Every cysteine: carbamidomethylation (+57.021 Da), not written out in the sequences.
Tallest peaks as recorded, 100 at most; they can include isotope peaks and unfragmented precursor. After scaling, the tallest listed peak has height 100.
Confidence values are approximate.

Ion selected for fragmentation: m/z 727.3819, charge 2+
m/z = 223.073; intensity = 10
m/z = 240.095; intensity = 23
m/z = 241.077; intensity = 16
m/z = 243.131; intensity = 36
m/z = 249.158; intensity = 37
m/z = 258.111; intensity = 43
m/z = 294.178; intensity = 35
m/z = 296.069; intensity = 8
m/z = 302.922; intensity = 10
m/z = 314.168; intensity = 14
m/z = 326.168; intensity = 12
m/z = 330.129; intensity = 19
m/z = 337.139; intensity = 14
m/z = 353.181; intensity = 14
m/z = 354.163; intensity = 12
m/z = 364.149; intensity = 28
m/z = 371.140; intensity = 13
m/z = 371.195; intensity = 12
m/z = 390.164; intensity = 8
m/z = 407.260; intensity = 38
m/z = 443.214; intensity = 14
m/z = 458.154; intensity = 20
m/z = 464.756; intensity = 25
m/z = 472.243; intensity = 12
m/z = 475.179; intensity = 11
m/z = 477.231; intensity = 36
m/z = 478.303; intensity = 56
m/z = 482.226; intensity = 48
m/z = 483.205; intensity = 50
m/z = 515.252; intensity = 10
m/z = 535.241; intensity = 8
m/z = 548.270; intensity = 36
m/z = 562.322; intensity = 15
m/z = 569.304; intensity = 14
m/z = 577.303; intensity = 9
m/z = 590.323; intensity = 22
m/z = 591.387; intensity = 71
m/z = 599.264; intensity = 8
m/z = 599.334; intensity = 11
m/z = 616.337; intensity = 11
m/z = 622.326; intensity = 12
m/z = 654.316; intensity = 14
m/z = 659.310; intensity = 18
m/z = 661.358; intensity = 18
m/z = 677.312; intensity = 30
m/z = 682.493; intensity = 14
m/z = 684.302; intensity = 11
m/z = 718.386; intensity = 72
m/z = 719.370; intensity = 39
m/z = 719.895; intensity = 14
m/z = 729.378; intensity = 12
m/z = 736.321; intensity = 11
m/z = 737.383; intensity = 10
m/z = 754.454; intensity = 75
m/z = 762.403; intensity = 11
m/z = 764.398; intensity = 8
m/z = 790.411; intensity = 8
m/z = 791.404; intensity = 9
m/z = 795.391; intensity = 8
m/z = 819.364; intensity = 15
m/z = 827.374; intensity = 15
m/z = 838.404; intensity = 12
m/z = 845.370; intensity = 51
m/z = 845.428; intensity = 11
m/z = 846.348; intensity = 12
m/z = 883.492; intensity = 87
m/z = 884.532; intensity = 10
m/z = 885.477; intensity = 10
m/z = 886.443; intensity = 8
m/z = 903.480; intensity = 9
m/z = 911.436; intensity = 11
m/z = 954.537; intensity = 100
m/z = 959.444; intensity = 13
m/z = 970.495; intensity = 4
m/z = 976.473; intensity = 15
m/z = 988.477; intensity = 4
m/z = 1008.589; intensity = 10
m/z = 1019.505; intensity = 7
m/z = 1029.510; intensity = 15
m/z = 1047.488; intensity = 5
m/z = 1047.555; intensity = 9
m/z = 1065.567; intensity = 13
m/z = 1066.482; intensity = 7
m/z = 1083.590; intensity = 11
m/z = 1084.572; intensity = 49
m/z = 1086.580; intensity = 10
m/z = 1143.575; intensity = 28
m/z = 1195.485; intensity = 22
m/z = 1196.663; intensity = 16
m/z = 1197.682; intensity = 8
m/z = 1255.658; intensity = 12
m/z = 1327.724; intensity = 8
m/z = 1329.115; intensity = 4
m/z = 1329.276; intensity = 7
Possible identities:
  QELEAEYLAIFK, 99%
Modifications: none; Formula: C68H104N14O21; Mass error: -0.5 ppm; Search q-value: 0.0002; Residues the ladder does not order: Q1-E2, F11-K12
What each peak is: 294.178 y2, 407.260 y3, 478.303 y4, 591.387 y5, 754.454 y6, 883.492 y7, 954.537 y8, 1083.590 y9, 1196.663 y10, 258.111 b2, 371.195 b3, 976.473 b8, 1047.488 b9, 1065.567 y9-H2O, 590.323 y10-NH3++, 240.095 b2-H2O, 241.077 b2-NH3, 353.181 b3-H2O, 354.163 b3-NH3, 482.226 b4-H2O, 483.205 b4-NH3, 845.370 b7-H2O, 846.348 b7-NH3, 959.444 b8-NH3, 1029.510 b9-H2O, 1143.575 b10-NH3, 1019.505 a9, 718.386 p-H2O++, 330.129 int. EAE, 443.214 int. ELEA

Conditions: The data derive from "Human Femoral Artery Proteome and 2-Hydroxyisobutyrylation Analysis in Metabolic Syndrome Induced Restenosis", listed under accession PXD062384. This sample is of Homo sapiens origin. The digest was prepared with trypsin. The experiment used timsTOF Pro as its mass spectrometer. Where isotope peaks gave a fragment's charge, it was converted to its singly charged m/z.